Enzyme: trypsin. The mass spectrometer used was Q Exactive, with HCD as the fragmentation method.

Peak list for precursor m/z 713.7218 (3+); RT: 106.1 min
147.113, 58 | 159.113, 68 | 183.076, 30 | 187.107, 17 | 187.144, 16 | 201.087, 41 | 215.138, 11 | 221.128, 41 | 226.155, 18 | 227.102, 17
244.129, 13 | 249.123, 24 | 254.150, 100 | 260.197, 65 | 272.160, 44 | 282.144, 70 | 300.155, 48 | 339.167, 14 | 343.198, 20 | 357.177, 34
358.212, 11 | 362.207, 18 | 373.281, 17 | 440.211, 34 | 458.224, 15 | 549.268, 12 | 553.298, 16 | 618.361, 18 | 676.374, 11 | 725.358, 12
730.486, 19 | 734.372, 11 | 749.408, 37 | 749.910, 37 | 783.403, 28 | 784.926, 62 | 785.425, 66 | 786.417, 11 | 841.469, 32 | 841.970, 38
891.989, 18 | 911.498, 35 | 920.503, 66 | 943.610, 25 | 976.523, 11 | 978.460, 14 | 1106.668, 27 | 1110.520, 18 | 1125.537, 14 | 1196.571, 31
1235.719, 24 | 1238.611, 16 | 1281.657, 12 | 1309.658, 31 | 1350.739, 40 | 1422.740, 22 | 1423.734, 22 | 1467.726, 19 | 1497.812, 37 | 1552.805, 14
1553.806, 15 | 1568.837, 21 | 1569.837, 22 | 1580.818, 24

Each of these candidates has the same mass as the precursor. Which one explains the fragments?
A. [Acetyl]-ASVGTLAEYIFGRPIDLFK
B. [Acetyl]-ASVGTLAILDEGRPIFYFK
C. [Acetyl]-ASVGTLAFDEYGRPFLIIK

[Acetyl]-ASVGTLAFDEYGRPFLIIK (C). Matched b and y fragment ions: 12 for A, 14 for B and 21 for C.

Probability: 0.99
Peak labels: {"282.144": "b3-H2O", "159.113": "internal SV-CO", "785.425": "y13++ iso1", "920.503": "y16++", "260.197": "y2", "784.926": "y13++", "147.113": "y1", "300.155": "b3", "272.160": "a3", "201.087": "b2", "1350.739": "y11", "841.970": "y14++ iso1", "1497.812": "y12", "749.910": "y12++ iso1", "749.408": "y12++", "911.498": "y16-H2O++", "357.177": "b4", "440.211": "b5-H2O", "841.469": "y14++", "183.076": "b2-H2O", "1106.668": "y9", "943.610": "y8", "1235.719": "y10", "1569.837": "y13 iso1", "1568.837": "y13", "343.198": "internal GTLA", "730.486": "y6", "891.989": "y15++", "618.361": "y10++", "187.107": "internal SV", "373.281": "y3", "553.298": "b6-H2O", "187.144": "y3++", "458.224": "b5", "339.167": "b4-H2O", "244.129": "internal SVG", "215.138": "internal TL", "358.212": "internal PFL"}